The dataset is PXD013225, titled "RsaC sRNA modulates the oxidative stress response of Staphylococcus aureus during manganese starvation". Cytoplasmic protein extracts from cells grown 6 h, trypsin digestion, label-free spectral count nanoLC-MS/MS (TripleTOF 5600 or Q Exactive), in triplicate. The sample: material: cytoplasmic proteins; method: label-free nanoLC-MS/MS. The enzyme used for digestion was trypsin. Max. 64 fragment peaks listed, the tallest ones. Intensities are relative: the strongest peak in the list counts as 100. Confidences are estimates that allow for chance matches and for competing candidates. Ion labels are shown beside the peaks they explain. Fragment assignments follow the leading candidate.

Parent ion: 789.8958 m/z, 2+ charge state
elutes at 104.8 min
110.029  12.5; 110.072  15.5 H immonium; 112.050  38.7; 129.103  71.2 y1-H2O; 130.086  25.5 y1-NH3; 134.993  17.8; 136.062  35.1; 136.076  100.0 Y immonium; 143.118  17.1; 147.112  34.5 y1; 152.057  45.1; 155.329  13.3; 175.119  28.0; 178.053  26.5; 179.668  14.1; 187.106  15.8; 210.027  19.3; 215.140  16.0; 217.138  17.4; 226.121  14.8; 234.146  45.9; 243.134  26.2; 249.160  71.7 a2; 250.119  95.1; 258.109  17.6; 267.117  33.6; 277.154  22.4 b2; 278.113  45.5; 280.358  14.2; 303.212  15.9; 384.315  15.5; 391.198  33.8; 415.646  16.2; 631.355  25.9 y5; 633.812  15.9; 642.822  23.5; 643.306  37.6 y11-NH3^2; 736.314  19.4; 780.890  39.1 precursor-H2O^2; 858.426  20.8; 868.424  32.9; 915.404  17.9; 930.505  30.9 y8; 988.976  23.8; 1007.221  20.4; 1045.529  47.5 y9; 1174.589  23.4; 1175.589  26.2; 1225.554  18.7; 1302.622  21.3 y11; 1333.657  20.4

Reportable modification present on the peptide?
Yes, the peptide bears deamidation on N5.

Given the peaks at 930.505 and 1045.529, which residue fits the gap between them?
The difference is 115.024, which corresponds to asparagine (N) with deamidation, residue mass 115.027.

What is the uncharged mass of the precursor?
It comes to 1577.777 Da, via (m/z − 1.00728) × 2.

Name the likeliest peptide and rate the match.
YLQEN(+0.98)GIESHFIK, confident, 99%

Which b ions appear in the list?
b2.

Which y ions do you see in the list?
y1, y5, y8, y9 and y11.

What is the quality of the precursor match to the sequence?
The calculated m/z is 789.8936, so the error is +2.8 ppm.

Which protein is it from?
Phosphoribosylaminoimidazole-succinocarboxamide synthase (purC, P65891), residues 57 to 69.